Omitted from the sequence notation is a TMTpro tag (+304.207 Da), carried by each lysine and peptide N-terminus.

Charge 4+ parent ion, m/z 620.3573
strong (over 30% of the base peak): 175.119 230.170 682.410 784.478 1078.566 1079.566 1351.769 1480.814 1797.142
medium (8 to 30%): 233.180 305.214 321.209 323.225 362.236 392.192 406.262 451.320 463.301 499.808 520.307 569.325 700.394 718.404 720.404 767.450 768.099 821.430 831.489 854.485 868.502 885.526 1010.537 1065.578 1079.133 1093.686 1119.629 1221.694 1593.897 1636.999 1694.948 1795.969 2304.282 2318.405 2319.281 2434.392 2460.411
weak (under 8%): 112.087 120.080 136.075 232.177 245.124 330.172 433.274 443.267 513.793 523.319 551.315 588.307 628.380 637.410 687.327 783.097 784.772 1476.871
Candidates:
#1 TKSPAEEELTPSAVVRR (very strong, 99%)
Mods: only the fixed ones
Elemental formula: C95[13C]14H186N26[15N]4O34
Theoretical neutral mass: 2477.4099 Da
Mass error: -3.9 ppm
Bond coverage: 8 of 16
Assigned peaks: 112.09 [immonium R-NH3], 175.12 [y1], 305.21 [whole tag], 406.26 [b1], 443.27 [y8++], 463.30 [b3++], 499.81 [y9++], 767.45 [y7-NH3], 784.48 [y7], 868.50 [y8-NH3], 885.53 [y8], 1093.69 [b5], 1351.77 [b7], 1480.81 [b8], 1593.90 [b9], 1694.95 [b10]

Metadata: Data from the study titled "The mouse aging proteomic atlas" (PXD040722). Material from Mus musculus was analysed. Conditions of this sample: strain: C57BL/6J; genotype: wild type; mixed in run: ages 6, 15, 24 and 30 months. Enzyme used for proteolysis: trypsin. Acquired on Orbitrap Fusion Lumos.